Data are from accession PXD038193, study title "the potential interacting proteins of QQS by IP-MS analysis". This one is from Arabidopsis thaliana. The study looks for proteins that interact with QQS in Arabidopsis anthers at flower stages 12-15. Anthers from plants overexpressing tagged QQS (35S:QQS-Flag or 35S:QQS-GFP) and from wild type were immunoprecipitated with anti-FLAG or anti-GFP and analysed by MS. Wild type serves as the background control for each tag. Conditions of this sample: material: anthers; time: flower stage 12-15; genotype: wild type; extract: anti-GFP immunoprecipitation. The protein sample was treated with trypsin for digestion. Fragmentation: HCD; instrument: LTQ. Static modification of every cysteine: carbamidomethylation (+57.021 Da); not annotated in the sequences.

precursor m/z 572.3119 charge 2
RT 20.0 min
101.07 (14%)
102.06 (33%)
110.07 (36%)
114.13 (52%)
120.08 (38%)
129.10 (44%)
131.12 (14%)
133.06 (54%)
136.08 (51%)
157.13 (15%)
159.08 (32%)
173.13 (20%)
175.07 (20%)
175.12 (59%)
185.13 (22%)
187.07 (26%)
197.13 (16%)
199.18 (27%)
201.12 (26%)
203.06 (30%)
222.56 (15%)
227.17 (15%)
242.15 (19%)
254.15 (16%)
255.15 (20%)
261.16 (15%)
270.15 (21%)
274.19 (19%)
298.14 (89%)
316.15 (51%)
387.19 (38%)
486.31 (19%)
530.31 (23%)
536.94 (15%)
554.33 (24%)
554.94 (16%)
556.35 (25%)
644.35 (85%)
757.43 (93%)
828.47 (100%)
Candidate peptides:
- DSLALNQQVR 99%
Chemical formula: C47H82N16O17
Calculated mass: 1142.6044 Da
Bonds covered: 7 of 9
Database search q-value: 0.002
Neutral mass: 1142.609 Da
Stretches of unproven order: D1-S2
Fragment matches: 828.47 y7, 757.43 y6, 298.14 b3-18, 644.35 y5, 175.12 y1, 316.15 b3, 387.19 b4, 203.06 b2, 201.12 int. SL, 530.31 y4, 185.13 int. LA, 175.07 a2, 173.13 int. SL-28, 274.19 y2, 157.13 int. LA-28, 101.07 immonium Q